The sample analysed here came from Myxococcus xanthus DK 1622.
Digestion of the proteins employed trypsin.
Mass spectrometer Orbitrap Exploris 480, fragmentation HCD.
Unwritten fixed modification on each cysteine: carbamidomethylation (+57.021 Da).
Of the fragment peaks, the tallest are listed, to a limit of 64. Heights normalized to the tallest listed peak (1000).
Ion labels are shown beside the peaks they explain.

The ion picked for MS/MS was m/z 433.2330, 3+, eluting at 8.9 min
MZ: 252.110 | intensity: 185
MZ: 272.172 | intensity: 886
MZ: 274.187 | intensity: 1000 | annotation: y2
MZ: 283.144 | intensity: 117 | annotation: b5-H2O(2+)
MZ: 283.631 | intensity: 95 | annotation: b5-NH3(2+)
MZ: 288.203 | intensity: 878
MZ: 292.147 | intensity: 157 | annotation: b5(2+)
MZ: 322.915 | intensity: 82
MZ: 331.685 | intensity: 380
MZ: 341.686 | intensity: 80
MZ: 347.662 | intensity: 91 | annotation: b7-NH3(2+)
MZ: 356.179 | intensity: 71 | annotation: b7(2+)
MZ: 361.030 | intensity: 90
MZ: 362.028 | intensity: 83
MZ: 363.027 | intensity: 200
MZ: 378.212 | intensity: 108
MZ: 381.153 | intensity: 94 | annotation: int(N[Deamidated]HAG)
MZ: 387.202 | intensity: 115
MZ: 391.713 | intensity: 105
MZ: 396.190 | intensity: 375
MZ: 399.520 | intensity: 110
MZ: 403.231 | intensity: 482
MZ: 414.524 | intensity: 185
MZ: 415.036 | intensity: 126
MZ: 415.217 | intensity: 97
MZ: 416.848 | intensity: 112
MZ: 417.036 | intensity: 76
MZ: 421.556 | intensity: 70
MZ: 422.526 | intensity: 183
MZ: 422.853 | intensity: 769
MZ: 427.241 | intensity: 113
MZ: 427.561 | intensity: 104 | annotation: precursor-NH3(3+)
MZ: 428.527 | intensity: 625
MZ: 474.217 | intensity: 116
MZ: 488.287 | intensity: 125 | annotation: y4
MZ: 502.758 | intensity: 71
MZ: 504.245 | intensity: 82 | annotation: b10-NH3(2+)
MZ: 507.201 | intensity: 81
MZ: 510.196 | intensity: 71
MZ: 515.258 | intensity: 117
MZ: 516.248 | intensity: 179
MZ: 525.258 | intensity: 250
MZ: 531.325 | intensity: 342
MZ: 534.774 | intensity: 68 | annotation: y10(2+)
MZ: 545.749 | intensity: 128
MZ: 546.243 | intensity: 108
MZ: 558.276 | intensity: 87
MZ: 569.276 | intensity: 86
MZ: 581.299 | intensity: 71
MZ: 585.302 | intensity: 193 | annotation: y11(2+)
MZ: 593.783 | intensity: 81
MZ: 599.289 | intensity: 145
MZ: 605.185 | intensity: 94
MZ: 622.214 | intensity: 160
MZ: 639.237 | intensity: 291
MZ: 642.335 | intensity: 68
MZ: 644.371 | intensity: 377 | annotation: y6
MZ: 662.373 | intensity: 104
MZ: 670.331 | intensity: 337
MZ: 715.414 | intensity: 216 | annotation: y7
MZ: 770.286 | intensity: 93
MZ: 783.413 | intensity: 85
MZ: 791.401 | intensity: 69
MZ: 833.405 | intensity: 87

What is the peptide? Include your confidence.
KTTN[Deamidated]HAGVVDVR
Confidence: probable, 90%